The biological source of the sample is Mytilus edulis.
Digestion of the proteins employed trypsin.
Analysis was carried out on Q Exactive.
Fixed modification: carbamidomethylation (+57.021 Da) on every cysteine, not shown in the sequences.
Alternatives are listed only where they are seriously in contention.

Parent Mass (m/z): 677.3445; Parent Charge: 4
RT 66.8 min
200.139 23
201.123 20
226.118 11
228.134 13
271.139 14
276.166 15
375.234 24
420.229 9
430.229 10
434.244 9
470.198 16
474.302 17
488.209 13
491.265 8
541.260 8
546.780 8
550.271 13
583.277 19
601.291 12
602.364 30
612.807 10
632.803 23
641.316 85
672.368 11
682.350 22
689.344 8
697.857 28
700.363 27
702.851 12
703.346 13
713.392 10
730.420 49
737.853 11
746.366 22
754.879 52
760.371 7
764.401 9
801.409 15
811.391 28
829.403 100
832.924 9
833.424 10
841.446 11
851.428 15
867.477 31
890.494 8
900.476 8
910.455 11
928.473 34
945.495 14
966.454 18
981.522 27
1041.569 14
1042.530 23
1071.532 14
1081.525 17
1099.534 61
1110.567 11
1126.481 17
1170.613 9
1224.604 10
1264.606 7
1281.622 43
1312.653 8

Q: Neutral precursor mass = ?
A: By the relation M = (m/z − 1.00728) × 4, M is 2705.349 Da.

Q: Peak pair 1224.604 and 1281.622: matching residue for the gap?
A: With a residue mass of 57.021, glycine (G) matches the gap of 57.018.

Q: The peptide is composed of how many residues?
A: Number of residues: 24.

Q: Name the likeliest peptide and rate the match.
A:
1. ESDRIVEVNGVNIGNENHQQVVTR, probability 99%

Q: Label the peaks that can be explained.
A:
| m/z | ion |
|---|---|
| 276.166 | y2 +TR |
| 375.234 | y3 +V |
| 474.302 | y4 +V |
| 602.364 | y5 +Q |
| 730.420 | y6 +Q |
| 867.477 | y7 +H |
| 434.244 | y7 2+ |
| 981.522 | y8 +N |
| 491.265 | y8 2+ |
| 1110.567 | y9 +E |
| 1224.604 | y10 +N |
| 612.807 | y10 2+ |
| 1281.622 | y11 +G |
| 641.316 | y11 2+ |
| 697.857 | y12 2+ +I |
| 754.879 | y13 2+ +N |
| 832.924 | y15 2+ +GV |
| 488.209 | b4 |
| 601.291 | b5 +I |
| 700.363 | b6 +V |
| 829.403 | b7 +E |
| 928.473 | b8 +V |
| 1099.534 | b10 +NG |
| 550.271 | b10 2+ |
| 1312.653 | b12 +VN |
| 713.392 | y6-NH3 |
| 546.780 | y9-H2O 2+ |
| 1264.606 | y11-NH3 |
| 632.803 | y11-NH3 2+ |
| 689.344 | y12-NH3 2+ |
| 746.366 | y13-NH3 2+ |
| 470.198 | b4-H2O |
| 583.277 | b5-H2O |
| 682.350 | b6-H2O |
| 811.391 | b7-H2O |
| 910.455 | b8-H2O |
| 1081.525 | b10-H2O |
| 672.368 | a6 |
| 801.409 | a7 |
| 900.476 | a8 |
| 200.139 | NI-CO internal |
| 201.123 | VT internal |
| 228.134 | NI internal |
| 271.139 | VNG internal |
| 833.424 | y15 2+ isotope |